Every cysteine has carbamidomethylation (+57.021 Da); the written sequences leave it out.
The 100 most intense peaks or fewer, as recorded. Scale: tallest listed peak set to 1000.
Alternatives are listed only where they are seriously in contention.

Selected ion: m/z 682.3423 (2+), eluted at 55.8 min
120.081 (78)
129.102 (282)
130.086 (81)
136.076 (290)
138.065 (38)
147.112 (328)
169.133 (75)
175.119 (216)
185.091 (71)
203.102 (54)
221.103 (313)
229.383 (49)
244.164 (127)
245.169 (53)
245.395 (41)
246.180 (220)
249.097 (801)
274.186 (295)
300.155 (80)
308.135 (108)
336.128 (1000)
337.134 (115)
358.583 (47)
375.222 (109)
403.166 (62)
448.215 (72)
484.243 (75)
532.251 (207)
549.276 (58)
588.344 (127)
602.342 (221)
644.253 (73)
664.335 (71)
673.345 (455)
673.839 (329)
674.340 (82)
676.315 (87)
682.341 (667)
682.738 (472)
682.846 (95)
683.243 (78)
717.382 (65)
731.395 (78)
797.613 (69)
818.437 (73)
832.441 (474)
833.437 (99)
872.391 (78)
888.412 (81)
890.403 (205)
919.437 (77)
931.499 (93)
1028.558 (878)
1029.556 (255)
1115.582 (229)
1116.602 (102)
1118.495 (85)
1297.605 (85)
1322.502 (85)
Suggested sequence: [Gln->pyro-Glu]-QHSPVTEGAVEVK - high
Chemical formula: C59H94N16O21; Calculated mass: 1362.6779 Da; Precursor error: -5.8 ppm; Share of listed intensity explained: 68%; Backbone bonds with an ion: 10 of 12; Taxon: Homo sapiens; Precursor neutral mass: 1362.670 Da; Order not shown by the fragments: Q1-H2, G8-A9
Interpreted peaks: y1-H2O (129.102) | y1-NH3 (130.086) | y1 (147.112) | internal-SP (185.091) | a2 (221.103) | y2 (246.180) | b2 (249.097) | internal-AVE (300.155) | a3 (308.135) | b3 (336.128) | b3 M+1 (337.134) | y3 (375.222) | b5 (532.251) | y6 (602.342) | p-H2O++ (673.345) | p++ (682.341) | p++ M+1 (682.846) | y7 (731.395) | y8 (832.441) | y8 M+1 (833.437) | b9-H2O (872.391) | b9 (890.403) | y9 (931.499) | y10 (1028.558) | y10 M+1 (1029.556) | y11 (1115.582) | b11 (1118.495)

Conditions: The sample under study is from Homo sapiens. Experimental condition: material: conditioned medium (secretome); treatment: normoxia (21% oxygen); time: 24 h; medium: serum-free DMEM; method: SILAC (heavy R10/K8 and light R0/K0, mixed 1:1); silac mix: bone tropic heavy, parental light. Peptides were produced with trypsin as the protease. Fragmentation mode: HCD.